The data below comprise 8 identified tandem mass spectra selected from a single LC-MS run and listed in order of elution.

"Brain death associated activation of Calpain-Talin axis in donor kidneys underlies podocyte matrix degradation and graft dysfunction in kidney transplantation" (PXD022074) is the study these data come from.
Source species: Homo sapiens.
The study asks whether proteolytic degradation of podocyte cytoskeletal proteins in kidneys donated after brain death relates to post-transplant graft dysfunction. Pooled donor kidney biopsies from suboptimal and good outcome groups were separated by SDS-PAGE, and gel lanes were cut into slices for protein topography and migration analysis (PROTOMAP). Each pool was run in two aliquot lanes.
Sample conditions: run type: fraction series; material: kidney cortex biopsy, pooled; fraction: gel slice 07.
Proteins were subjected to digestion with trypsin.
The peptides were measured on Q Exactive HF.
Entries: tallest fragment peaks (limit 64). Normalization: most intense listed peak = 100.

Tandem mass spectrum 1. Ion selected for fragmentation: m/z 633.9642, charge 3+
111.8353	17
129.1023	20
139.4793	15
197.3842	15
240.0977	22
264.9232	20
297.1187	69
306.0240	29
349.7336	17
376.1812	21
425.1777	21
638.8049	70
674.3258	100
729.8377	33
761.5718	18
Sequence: [Gln->pyro-Glu]-QGQQQAGGDGKTEQKGGDK (highly likely, 90%)
Share of listed intensity explained: 69% | Protein: Isoform 2 of Heterogeneous nuclear ribonucleoprotein U (HNRNPU, Q00839-2)
What each peak is: 376.1812: y4 | 638.8049: y13^2+ | 674.3258: y14^2+ +A | 297.1187: b3 +[Gln->pyro-Glu]-QGQ | 425.1777: b4 +Q | 129.1023: y1-18 | 729.8377: y15-17^2+

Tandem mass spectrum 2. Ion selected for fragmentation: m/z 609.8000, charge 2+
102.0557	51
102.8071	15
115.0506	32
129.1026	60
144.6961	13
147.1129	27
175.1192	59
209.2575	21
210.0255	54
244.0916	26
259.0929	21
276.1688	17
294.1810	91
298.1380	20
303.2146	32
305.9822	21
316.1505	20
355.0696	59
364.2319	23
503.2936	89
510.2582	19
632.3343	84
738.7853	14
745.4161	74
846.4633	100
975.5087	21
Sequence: GGEETLEAEKR (almost certain, 99%)
Share of listed intensity explained: 55% | Protein: Paralemmin-3 (PALM3, A6NDB9)
What each peak is: 175.1192: y1 +R | 303.2146: y2 +K | 503.2936: y4 +AE | 632.3343: y5 +E | 745.4161: y6 +L | 846.4633: y7 +T | 975.5087: y8 +E | 115.0506: b2 +GG | 244.0916: b3 +E | 259.0929: int(EE) | 102.0557: immonium E

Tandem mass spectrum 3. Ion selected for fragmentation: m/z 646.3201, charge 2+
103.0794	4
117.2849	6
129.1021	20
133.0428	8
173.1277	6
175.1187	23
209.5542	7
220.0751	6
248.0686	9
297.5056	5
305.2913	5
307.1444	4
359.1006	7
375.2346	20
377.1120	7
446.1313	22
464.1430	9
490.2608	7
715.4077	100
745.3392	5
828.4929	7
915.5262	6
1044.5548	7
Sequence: C[Carbamidomethyl]SESIPKDSLR (almost certain, 99%)
Share of listed intensity explained: 77% | Protein: Poly [ADP-ribose] polymerase 1 (PARP1, P09874)
What each peak is: 175.1187: y1 +R | 375.2346: y3 +SL | 490.2608: y4 +D | 715.4077: y6 +PK | 828.4929: y7 +I | 915.5262: y8 +S | 248.0686: b2 +C[Carbamidomethyl]S | 377.1120: b3 +E | 464.1430: b4 +S | 359.1006: b3-18 | 446.1313: b4-18 | 133.0428: a1 | 220.0751: a2

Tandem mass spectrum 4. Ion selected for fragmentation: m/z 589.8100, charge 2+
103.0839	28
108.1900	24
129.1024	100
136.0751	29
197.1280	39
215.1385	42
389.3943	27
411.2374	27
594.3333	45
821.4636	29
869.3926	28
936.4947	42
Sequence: ELDNLQYRK (highly likely, 85%)
Share of listed intensity explained: 68%
What each peak is: 594.3333: y4 | 821.4636: y6 +NL | 411.2374: y6^2+ | 936.4947: y7 +D | 129.1024: y1-18 | 215.1385: a2 | 136.0751: immonium Y

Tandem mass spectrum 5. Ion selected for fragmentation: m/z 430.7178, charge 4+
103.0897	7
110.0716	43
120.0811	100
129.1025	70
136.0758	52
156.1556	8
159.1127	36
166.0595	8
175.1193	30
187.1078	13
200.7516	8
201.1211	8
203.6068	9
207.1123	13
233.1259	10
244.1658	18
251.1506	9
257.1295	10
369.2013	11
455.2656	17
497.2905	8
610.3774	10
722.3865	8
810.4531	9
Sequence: FSVGGM[Oxidation]TDVAEIKGHR (highly likely, 90%)
Share of listed intensity explained: 58% | Protein: Lon protease homolog, mitochondrial (LONP1, P36776)
What each peak is: 175.1193: y1 +R | 369.2013: y3 +GH | 497.2905: y4 +K | 610.3774: y5 +I | 810.4531: y7 +AE | 455.2656: y8^2+ +V | 722.3865: y6-17 | 207.1123: a2 | 159.1127: int(SV-28) | 187.1078: int(SV) | 110.0716: immonium H | 120.0811: immonium F

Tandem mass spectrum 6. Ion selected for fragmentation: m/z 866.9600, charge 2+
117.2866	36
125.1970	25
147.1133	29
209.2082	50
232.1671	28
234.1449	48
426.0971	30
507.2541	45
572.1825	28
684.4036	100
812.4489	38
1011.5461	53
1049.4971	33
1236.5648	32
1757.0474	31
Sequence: SRDLLVQQASQC[Carbamidomethyl]LSK (highly likely, 90%)
Share of listed intensity explained: 57% | Protein: Heterogeneous nuclear ribonucleoprotein U-like protein 2 (HNRNPUL2, Q1KMD3)
What each peak is: 147.1133: y1 +K | 234.1449: y2 +S | 507.2541: y4 +C[Carbamidomethyl]L | 1049.4971: y9 | 684.4036: b6 | 812.4489: b7 +Q | 1011.5461: b9 +QA

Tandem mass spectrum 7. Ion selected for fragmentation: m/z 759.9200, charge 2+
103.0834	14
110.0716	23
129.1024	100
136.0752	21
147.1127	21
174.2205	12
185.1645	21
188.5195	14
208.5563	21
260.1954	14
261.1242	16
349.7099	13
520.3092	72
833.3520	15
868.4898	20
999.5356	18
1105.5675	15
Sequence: KAVDAGLNVMPYIK (highly likely, 90%)
Share of listed intensity explained: 62% | Protein: Cytoplasmic aconitate hydratase (ACO1, P21399)
What each peak is: 147.1127: y1 +K | 260.1954: y2 +I | 520.3092: y4 +PY | 868.4898: b9 | 999.5356: b10 +M | 129.1024: y1-18 | 136.0752: immonium Y

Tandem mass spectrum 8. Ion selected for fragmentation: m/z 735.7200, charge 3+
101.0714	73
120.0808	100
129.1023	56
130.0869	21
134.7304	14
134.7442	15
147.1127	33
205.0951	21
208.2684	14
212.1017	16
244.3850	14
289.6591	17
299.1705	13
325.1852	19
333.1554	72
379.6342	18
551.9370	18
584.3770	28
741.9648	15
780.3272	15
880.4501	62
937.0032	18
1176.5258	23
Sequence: FGQLGLNDENDRYVPNLLK (highly likely, 85%)
Share of listed intensity explained: 76% | Protein: Probable E3 ubiquitin-protein ligase HERC4 (HERC4, Q5GLZ8)
What each peak is: 147.1127: y1 +K | 584.3770: y5 | 880.4501: y15^2+ | 937.0032: y16^2+ +L | 205.0951: b2 +FG | 333.1554: b3 +Q | 129.1023: y1-18 | 130.0869: y1-17 | 212.1017: int(PN) | 299.1705: int(GQL) | 325.1852: int(PNL) | 101.0714: immonium Q | 120.0808: immonium F